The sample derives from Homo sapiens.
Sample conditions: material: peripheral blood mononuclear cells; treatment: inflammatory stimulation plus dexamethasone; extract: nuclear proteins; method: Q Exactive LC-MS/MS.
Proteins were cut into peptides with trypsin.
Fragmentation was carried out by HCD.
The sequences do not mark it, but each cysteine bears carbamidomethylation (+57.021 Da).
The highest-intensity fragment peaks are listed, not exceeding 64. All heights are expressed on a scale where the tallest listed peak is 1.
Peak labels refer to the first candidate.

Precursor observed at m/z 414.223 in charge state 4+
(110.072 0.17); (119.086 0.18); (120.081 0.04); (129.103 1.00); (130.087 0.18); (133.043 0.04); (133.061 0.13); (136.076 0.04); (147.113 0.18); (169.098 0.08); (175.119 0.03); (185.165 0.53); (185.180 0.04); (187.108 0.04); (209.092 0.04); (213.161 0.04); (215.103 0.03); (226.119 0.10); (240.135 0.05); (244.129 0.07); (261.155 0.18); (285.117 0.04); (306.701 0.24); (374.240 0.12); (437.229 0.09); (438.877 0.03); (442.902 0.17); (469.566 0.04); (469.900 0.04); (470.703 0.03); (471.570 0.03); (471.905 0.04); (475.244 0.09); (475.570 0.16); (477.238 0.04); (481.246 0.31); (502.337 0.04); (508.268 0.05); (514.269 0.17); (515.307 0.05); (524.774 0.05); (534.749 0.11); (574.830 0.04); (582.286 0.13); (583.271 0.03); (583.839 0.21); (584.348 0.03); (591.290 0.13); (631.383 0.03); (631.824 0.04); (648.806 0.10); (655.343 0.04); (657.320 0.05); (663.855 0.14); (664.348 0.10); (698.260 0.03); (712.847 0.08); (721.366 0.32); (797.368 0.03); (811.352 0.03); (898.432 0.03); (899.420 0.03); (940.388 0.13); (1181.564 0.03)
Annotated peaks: 129.103 y1-H2O | 185.165 a2 | 721.366 y11++ | 481.246 y11+++ | 583.839 y9++ | 147.113 y1 | 130.087 y1-NH3 | 261.155 y2 | 514.269 y12+++ | 110.072 imm H | 442.902 y10+++ | 663.855 y10++ | 374.240 y3 | 712.847 y11-NH3++ | 244.129 y2-NH3 | 515.307 y8++ | 187.108 internal VD-CO | 133.043 imm C(cam) | 655.343 y10-NH3++ | 574.830 y9-H2O++ | 502.337 y4 | 631.824 b10-H2O++ | 213.161 b2 | 631.383 y5 | 215.103 internal VD
Plausible peptides: {"LVDCHRELEKLNK": 0.99}
Mods: only the fixed ones
Chemical formula: C70H120N22O22S
Calculated monoisotopic mass: 1652.8668 Da
Backbone bonds with an ion: 10 of 12
From protein: DNA repair protein RAD50 (RAD50, Q92878)
Position in protein: 322-334
Taxon: Homo sapiens
Stretches of unproven order: R6-L8